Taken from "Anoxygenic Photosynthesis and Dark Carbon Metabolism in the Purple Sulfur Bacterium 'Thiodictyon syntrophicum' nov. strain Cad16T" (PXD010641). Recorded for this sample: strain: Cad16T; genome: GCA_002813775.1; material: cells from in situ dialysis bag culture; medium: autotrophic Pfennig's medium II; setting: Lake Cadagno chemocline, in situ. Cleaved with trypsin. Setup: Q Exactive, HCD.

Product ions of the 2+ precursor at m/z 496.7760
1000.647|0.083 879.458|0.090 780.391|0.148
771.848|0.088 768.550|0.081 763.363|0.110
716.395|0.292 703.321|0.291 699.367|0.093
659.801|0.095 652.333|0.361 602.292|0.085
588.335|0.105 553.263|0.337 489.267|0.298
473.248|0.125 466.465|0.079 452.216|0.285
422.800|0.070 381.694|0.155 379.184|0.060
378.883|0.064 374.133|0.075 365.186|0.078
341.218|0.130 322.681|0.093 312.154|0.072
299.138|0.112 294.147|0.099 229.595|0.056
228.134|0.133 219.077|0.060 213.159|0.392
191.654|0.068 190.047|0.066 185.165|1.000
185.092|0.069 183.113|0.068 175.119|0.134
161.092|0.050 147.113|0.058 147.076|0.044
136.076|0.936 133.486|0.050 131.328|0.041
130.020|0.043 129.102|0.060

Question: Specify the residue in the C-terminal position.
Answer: Lysine (K).

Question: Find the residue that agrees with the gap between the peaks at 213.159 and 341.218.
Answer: The spacing of 128.059 matches glutamine (Q), whose residue mass is 128.059.

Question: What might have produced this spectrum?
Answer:
1. LVQVTSAM(+15.99)K | near certain, 99%

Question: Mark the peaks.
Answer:
129.102 y1-H2O
147.113 y1
185.165 a2
213.159 b2
219.077 int AM(+15.99)
228.134 int VQ
294.147 y2
341.218 b3
365.186 y3
381.694 y7-H2O²⁺
452.216 y4
489.267 y5-CH4SO
553.263 y5
588.335 y6-CH4SO
652.333 y6
716.395 y7-CH4SO
763.363 y7-NH3
780.391 y7
879.458 y8

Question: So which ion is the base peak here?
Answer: The m/z 185.165 peak is a2, meaning the first 2 residues (LV), charge 1+, minus CO.

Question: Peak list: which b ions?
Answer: b2 and b3.

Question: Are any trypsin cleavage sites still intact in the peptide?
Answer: None were missed.

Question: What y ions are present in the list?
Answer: y1, y2, y3, y4, y5, y6, y7 and y8.